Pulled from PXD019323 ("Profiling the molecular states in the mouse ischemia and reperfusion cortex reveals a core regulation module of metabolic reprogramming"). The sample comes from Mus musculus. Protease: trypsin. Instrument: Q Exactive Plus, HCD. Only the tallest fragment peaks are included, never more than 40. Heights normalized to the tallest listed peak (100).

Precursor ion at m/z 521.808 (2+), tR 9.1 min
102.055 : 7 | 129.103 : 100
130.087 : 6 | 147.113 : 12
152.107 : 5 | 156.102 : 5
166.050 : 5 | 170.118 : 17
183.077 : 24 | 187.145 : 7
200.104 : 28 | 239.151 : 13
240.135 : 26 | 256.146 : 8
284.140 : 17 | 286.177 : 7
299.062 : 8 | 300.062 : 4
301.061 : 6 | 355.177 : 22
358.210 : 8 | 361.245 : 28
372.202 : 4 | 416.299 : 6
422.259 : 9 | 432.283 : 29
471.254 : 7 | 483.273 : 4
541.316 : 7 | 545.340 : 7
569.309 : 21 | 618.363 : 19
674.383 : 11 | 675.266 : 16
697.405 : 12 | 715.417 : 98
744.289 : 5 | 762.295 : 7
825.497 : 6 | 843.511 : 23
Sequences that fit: {"AQKPWAK(hib)K": "90%"}
Mods: hydroxyisobutyrylation on K7
Chemical formula: C49H79N13O12
Calculated mass: 1041.5971 Da
Matched intensity: 71%
Bond coverage: 6 of 7
Precursor neutral mass: 1041.601 Da
Residues the ladder does not order: A1-Q2
Interpreted peaks: 129.103 -> y(1)-H2O; 715.417 -> y(5); 432.283 -> y(3); 200.104 -> b(2); 361.245 -> y(2); 183.077 -> b(2)-NH3; 843.511 -> y(6); 355.177 -> int PWA; 569.309 -> int PWAK(hib); 618.363 -> y(4); 284.140 -> int PW; 147.113 -> y(1); 422.259 -> y(6)++; 358.210 -> y(5)++; 256.146 -> int PW-CO; 286.177 -> int AK(hib); 130.087 -> y(1)-NH3; 483.273 -> int KPWA